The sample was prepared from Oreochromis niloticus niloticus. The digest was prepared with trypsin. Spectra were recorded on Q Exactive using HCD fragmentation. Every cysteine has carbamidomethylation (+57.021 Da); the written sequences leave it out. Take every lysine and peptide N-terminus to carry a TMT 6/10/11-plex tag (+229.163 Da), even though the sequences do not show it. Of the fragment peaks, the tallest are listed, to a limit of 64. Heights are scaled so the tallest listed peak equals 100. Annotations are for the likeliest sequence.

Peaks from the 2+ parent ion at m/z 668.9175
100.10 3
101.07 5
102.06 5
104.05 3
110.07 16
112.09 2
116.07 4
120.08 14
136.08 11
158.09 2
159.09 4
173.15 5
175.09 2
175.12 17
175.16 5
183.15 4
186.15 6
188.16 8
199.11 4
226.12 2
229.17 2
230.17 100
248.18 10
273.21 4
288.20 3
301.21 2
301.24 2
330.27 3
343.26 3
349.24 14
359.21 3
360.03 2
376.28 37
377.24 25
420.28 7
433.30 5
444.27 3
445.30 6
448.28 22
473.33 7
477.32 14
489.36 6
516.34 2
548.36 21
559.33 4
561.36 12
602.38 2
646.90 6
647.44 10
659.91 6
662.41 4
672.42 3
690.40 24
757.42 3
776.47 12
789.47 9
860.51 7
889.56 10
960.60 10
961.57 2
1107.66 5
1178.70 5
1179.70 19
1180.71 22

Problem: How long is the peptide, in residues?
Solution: It contains 8 residues.

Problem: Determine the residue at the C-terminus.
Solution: Lysine, i.e. K.

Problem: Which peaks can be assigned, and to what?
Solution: 376.28: y1 +K, 477.32: y2 +T, 548.36: y3 +A, 647.44: y4 +V, 776.47: y5 +E, 889.56: y6 +L, 960.60: y7 +A, 377.24: b1 +F, 448.28: b2 +A, 561.36: b3 +L, 690.40: b4 +E, 789.47: b5 +V, 860.51: b6 +A, 349.24: a1, 420.28: a2, 662.41: a4, 659.91: prec-H2O++, 102.06: immonium E, 120.08: immonium F, 230.17: tag ion

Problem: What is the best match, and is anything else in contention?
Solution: FALEVATK
Probability: 0.99

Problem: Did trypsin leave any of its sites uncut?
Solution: Missed cleavages: none.